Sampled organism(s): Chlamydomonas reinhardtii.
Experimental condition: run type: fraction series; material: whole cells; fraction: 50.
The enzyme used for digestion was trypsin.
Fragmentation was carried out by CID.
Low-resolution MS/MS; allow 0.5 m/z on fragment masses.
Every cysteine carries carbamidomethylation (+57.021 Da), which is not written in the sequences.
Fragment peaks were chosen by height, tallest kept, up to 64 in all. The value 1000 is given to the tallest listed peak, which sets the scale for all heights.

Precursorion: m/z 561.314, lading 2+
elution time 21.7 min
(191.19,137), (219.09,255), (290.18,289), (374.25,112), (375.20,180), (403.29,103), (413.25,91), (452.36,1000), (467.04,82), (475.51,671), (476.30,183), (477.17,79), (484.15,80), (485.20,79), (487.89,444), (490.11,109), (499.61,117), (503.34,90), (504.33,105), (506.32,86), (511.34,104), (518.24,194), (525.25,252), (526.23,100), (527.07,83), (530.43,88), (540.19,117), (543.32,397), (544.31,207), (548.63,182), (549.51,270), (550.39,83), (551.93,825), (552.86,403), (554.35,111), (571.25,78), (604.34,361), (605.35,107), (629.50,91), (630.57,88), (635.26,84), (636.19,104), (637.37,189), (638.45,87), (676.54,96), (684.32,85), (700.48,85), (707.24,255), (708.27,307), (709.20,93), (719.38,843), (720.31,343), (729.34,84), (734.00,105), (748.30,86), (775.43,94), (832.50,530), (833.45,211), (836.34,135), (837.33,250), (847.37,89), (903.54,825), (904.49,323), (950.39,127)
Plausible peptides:
1. FAAIDTEVKK (99%)
PTMs: none
Monoisotopic mass: 1120.6128 Da
Intensity explained: 47%
Bond coverage: 8 of 9
Neutral mass: 1120.613 Da
Residues whose order the peaks leave open: none
Peak identities:
m/z 374.25: y3 +VKK
m/z 503.34: y4 +E
m/z 604.34: y5 +T
m/z 719.38: y6 +D
m/z 832.50: y7 +I
m/z 903.54: y8 +A
m/z 452.36: y8++
m/z 487.89: y9++ +A
m/z 219.09: b2 +FA
m/z 290.18: b3 +A
m/z 403.29: b4 +I
m/z 518.24: b5 +D
m/z 748.30: b7 +TE
m/z 847.37: b8 +V
m/z 191.19: a2
m/z 375.20: a4
m/z 605.35: y5 iso1
m/z 720.31: y6 iso1
m/z 833.45: y7 iso1
m/z 904.49: y8 iso1